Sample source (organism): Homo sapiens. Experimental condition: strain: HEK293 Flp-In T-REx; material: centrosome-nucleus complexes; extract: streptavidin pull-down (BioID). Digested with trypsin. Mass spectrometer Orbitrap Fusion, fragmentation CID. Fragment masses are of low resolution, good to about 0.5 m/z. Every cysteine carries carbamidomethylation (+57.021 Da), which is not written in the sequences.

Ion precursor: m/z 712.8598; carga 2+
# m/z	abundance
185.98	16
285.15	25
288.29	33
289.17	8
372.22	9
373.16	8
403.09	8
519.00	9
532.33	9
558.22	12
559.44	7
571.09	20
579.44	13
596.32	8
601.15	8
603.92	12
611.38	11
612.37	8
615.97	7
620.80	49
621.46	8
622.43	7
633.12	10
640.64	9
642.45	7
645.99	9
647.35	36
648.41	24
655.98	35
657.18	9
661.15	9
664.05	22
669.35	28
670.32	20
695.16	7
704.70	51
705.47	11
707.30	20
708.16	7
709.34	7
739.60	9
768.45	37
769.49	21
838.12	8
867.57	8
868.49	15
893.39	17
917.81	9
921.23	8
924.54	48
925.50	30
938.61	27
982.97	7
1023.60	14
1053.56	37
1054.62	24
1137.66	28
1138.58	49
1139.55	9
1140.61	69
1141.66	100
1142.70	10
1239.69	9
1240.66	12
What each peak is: y2 at 288.29 | y4 at 532.33 | y5 at 669.35 | y6 at 768.45 | y7 at 867.57 | y8 at 924.54 | y9 at 1053.56 | y10 at 1140.61 | y10(2+) at 571.09 | y11 at 1239.69 | y11(2+) at 620.80 | y12(2+) at 655.98 | b2 at 185.98 | b3 at 285.15 | b4 at 372.22 | b6 at 558.22 | b9 at 893.39 | b11 at 1137.66 | precursor-NH3(2+) at 704.70 | y6 13C at 769.49 | y8 13C at 925.50 | y9 13C at 1054.62
Possible sequences:
* NAVSEGVVHEDLR, 99%
Mods: none
Precursor mass error: -0.4 ppm
From protein: Nucleolar protein 56 (NOP56, O00567)
Precursor neutral mass: 1423.705 Da
Termini: one end was not made by the enzyme